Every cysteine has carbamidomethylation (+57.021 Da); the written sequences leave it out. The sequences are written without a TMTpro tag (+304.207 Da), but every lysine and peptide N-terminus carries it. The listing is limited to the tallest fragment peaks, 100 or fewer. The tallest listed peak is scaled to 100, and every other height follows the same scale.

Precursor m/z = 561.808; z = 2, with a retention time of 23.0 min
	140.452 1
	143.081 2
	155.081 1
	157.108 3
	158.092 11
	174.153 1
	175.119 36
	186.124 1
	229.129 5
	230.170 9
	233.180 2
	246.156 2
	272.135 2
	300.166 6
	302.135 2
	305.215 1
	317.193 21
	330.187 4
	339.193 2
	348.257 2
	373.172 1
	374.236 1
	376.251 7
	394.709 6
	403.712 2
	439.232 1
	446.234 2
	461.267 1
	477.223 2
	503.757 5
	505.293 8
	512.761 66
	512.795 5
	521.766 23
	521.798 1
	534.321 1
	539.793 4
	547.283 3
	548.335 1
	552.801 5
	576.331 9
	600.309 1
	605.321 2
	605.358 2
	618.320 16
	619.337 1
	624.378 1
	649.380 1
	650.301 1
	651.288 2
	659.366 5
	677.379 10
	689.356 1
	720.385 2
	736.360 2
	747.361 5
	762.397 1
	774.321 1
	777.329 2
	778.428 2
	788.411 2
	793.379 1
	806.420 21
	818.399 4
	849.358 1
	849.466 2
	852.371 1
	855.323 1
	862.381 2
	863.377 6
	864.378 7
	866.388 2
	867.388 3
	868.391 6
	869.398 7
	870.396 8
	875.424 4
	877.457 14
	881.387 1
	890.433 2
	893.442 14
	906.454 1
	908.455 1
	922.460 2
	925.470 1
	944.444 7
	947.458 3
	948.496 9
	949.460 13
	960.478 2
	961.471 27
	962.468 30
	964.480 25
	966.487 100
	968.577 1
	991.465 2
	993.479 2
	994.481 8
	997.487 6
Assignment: AEATEAAR
Conf.: 0.99
Elemental formula: C40[13C]7H80N12[15N]2O17 | Theoretical neutral mass: 1121.6001 Da | Cleavages seen: 7 of 7 | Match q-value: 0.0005 | Source protein: Plectin (PLEC, Q15149) | Position in protein: 2351-2358 | Precursor neutral mass: 1121.601 Da
What each peak is: 175.119 y1 | 806.420 b5 | 317.193 y3 | 618.320 y6 | 877.457 b6 | 158.092 y1-NH3 | 677.379 b4 | 576.331 b3 | 948.496 b7 | 505.293 b2 | 376.251 b1 | 300.166 y3-NH3 | 659.366 b4-H2O | 229.129 y2-NH3 | 552.801 precursor-H2O++ | 747.361 y7 | 547.283 y5 | 157.108 y1-H2O | 778.428 a5 | 348.257 a1 | 788.411 b5-H2O | 246.156 y2 | 302.135 internal EAT | 446.234 y4 | 849.466 a6 | 373.172 internal ATEA | 649.380 a4 | 600.309 y6-H2O | 548.335 a3 | 305.215 cleaved tag

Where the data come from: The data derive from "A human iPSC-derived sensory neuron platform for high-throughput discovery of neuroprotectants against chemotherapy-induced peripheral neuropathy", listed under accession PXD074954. Species of origin: Homo sapiens. Sample details: run type: fraction series; extract: Fe-NTA phosphopeptide enrichment; fraction: 19. enzyme=trypsin. These are HCD spectra acquired on Orbitrap Ascend.